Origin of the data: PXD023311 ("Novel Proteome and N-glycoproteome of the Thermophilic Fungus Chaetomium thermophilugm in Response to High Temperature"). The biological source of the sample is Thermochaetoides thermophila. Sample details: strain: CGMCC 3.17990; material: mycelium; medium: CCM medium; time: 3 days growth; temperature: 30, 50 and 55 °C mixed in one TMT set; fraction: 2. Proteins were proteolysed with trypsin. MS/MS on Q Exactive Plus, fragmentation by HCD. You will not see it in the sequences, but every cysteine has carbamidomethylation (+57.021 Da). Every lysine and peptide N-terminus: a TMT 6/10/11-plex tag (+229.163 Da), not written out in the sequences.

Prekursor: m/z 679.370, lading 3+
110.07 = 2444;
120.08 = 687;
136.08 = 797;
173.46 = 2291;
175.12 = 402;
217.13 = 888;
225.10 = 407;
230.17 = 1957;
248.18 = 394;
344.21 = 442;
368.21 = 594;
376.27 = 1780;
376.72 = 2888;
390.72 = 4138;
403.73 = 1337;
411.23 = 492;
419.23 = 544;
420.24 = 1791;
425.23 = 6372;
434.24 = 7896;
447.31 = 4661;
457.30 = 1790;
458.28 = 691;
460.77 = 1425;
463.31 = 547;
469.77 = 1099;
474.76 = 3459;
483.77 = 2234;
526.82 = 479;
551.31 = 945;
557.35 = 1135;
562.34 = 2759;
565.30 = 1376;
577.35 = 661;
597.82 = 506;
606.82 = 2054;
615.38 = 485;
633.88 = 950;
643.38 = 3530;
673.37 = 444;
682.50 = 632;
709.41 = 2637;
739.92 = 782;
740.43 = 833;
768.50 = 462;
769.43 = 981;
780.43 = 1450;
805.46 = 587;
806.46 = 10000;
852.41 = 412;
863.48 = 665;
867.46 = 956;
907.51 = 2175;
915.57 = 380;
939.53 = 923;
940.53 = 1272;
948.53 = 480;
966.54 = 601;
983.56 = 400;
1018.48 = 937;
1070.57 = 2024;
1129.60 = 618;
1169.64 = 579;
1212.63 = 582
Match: NLWHSVYTPFDAK (99%)
Mods: only the fixed ones
Theoretical neutral mass: 2035.0933 Da
Explained intensity: 72%
Bonds covered: 12 of 12
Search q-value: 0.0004
Source protein: Dol-P-Man:Man(5)GlcNAc(2)-PP-Dol alpha-1,3-mannosyltransferase (CTHT_0017700, G0S2L8)
Species: Chaetomium thermophilum
Precursor neutral mass: 2035.088 Da
Peak assignments:
mz,ion
110.07,immonium H
120.08,immonium F
136.08,immonium Y
225.10,internal HS
230.17,tag ion
344.21,b1+
376.27,y1+
390.72,b4++
403.73,y5++
425.23,b5-H2O++
434.24,b5++
447.31,y2+
457.30,b2+
474.76,b6-H2O++
483.77,b6++
562.34,y3+
565.30,b7++
606.82,b8-H2O++
615.38,a3+
643.38,b3+
673.37,precursor-H2O+++
709.41,y4+
780.43,b4+
806.46,y5+
867.46,b5+
907.51,y6+
948.53,b6-H2O+
966.54,b6+
1070.57,y7+
1129.60,b7+
1169.64,y8+
1212.63,b8-H2O+